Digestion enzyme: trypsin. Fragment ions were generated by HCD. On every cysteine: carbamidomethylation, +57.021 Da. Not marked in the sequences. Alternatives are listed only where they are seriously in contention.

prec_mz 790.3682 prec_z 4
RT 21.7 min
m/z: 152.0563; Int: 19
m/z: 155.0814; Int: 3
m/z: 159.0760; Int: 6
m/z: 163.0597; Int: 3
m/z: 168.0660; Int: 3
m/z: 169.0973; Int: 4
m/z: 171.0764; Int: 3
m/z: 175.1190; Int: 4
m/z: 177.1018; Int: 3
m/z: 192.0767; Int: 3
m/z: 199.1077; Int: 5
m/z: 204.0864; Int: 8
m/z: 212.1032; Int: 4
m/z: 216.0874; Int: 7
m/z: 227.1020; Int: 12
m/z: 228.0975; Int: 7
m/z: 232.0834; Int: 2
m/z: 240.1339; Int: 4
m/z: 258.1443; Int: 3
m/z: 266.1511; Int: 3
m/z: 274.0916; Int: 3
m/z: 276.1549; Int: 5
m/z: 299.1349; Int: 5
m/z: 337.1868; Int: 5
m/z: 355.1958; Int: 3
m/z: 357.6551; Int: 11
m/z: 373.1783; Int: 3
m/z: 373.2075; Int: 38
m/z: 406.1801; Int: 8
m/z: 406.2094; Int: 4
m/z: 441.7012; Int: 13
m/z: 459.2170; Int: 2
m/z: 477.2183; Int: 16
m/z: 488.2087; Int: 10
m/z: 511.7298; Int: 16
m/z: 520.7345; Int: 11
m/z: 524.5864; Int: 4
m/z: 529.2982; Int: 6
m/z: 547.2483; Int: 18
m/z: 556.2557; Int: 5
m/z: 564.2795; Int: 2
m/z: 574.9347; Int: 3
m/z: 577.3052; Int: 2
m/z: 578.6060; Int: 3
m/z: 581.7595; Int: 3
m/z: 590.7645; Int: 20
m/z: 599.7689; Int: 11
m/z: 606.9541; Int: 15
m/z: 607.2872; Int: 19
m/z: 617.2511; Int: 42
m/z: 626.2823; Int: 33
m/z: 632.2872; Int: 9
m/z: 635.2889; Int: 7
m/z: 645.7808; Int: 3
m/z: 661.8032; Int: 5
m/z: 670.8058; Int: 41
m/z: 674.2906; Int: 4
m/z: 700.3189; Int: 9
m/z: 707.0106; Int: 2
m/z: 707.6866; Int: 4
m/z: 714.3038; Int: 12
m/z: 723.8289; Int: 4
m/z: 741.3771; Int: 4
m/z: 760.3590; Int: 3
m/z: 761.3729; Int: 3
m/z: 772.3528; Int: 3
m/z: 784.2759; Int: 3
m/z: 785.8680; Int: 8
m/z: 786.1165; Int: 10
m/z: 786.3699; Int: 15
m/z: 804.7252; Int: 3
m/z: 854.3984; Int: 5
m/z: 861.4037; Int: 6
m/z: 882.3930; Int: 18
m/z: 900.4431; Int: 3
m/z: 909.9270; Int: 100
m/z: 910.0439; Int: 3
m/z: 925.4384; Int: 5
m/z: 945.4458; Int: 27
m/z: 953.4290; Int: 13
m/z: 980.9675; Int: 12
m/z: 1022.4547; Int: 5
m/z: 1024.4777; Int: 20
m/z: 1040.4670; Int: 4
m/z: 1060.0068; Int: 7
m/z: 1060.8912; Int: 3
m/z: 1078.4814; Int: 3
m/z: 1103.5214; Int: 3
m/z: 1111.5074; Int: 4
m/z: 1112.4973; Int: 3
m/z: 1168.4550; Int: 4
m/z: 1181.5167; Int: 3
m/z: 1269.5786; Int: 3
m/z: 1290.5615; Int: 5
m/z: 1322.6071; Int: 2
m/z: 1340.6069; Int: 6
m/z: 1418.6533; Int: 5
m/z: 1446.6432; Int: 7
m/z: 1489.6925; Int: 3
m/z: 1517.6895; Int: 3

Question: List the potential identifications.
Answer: RSEDEPPAASASAAPPPQRDEEEPDGVPEK (99%)

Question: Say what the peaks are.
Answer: int(AS) 159.0760, int(PA) 169.0973, int(EP-CO) 199.1077, int(EP) 227.1020, int(PAA) 240.1339, y(2)-H2O 258.1443, int(PPA) 266.1511, y(2) 276.1549, int(PPAA) 337.1868, y(3)-H2O 355.1958, b(6)^2+ 357.6551, b(3) 373.1783, y(3) 373.2075, b(7)^2+ 406.1801, b(8)^2+ 441.7012, b(9)^2+ 477.2183, b(4) 488.2087, b(10)-H2O^2+ 511.7298, b(10)^2+ 520.7345, y(5) 529.2982, b(11)-H2O^2+ 547.2483, b(11)^2+ 556.2557, b(12)-H2O^2+ 590.7645, b(12)^2+ 599.7689, y(16)^3+ 606.9541, y(16)^3+ isotope 607.2872, b(5) 617.2511, b(13)-H2O^2+ 626.2823, b(13)^2+ 635.2889, b(14)-H2O^2+ 661.8032, b(14)^2+ 670.8058, y(12)^2+ 700.3189, b(6) 714.3038, y(7) 741.3771, precursor-H2O^4+ 785.8680, precursor-NH3^4+ 786.1165, precursor-NH3^4+ isotope 786.3699, a(8) 854.3984, y(15)^2+ 861.4037, b(8) 882.3930, y(16)^2+ 909.9270, a(9) 925.4384, y(17)^2+ 945.4458, b(9) 953.4290, y(18)^2+ 980.9675, b(10)-H2O 1022.4547, y(19)^2+ 1024.4777, b(10) 1040.4670, y(20)^2+ 1060.0068, y(21)^2+ 1103.5214, b(11) 1111.5074, b(13) 1269.5786, b(14)-H2O 1322.6071, b(14) 1340.6069, b(16)-NH3 1517.6895

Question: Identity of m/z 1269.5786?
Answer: Peak m/z 1269.5786 -> b(13): the first 13 residues (RSEDEPPAASASA), charge 1+.

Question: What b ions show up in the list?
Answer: b3, b4, b5, b6, b7, b8, b9, b10, b11, b12, b13 and b14.

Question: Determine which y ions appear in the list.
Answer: y2, y3, y5, y7, y12, y15, y16, y17, y18, y19, y20 and y21.